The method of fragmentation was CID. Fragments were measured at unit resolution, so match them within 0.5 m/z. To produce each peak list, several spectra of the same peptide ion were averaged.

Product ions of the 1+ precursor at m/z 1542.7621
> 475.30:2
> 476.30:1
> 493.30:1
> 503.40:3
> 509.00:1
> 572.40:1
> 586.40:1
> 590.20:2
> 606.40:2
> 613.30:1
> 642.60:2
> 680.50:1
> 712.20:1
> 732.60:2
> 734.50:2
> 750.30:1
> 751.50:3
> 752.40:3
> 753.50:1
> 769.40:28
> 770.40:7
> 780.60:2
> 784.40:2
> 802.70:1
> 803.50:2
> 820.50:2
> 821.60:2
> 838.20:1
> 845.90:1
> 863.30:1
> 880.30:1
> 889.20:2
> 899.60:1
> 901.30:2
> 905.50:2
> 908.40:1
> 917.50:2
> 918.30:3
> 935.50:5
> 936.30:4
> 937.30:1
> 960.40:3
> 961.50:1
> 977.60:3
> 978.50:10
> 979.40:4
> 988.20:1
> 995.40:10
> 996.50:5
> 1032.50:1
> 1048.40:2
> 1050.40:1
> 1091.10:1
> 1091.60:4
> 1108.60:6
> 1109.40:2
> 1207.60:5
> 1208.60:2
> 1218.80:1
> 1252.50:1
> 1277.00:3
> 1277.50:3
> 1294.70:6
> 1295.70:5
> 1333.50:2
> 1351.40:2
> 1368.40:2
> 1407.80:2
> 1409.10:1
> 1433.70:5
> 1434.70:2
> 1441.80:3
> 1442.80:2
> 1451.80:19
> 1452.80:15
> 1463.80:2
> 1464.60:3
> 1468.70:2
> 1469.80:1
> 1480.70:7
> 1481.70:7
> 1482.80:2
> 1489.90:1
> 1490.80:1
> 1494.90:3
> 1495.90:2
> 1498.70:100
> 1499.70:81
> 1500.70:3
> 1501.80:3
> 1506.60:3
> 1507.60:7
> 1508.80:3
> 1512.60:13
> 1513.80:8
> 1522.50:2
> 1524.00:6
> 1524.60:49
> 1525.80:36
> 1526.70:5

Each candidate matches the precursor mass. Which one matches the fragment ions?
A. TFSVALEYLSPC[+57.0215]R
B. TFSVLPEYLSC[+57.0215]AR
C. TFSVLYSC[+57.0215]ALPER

B, namely TFSVLPEYLSC[+57.0215]AR.

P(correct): 99%
Identified fragments: 769.40 [y6], 770.40 [y6 M+1], 978.50 [y8-NH3], 979.40 [y8-NH3 M+1], 995.40 [y8], 996.50 [y8 M+1], 1108.60 [y9], 1109.40 [y9 M+1], 1207.60 [y10], 1208.60 [y10 M+1], 1294.70 [y11], 1295.70 [y11 M+1], 1524.60 [parent-H2O]